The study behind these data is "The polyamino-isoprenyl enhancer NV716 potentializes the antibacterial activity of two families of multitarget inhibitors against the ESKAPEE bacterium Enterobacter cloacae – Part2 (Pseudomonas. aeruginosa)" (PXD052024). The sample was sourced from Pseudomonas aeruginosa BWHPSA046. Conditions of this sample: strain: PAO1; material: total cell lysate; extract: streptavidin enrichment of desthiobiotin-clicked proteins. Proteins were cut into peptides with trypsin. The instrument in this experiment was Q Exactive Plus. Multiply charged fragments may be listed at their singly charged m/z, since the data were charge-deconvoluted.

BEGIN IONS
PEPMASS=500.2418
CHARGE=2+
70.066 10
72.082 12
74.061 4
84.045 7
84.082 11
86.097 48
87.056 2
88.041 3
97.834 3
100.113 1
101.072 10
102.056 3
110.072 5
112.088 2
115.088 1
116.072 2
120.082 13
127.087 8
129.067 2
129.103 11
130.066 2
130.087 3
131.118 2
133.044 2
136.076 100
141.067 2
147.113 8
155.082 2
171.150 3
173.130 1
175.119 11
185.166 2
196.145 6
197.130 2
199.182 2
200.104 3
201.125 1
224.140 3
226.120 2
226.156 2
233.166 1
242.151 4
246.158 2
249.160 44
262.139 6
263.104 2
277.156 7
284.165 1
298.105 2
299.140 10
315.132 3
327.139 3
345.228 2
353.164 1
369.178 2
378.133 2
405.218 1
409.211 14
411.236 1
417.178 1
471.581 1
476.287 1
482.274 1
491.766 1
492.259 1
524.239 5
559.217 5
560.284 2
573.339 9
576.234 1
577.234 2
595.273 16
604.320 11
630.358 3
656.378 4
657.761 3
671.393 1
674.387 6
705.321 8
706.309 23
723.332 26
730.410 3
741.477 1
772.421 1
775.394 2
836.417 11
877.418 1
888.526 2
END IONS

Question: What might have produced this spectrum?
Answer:
* YLQADFDK | confident

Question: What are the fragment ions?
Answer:
84.045  Q-NH3 immonium
84.082  K-NH3 immonium
86.097  L/I immonium
88.041  D immonium
101.072  Q immonium
120.082  F immonium
129.103  y1-H2O
130.087  y1-NH3
136.076  Y immonium
147.113  y1
200.104  internal QA
242.151  internal LQ
249.160  a2
262.139  y2
263.104  internal DF
277.156  b2
315.132  internal QAD
353.164  y6-H2O++
378.133  internal DFD
405.218  b3
409.211  y3
524.239  y4
595.273  y5
705.321  y6-H2O
706.309  y6-NH3
723.332  y6
836.417  y7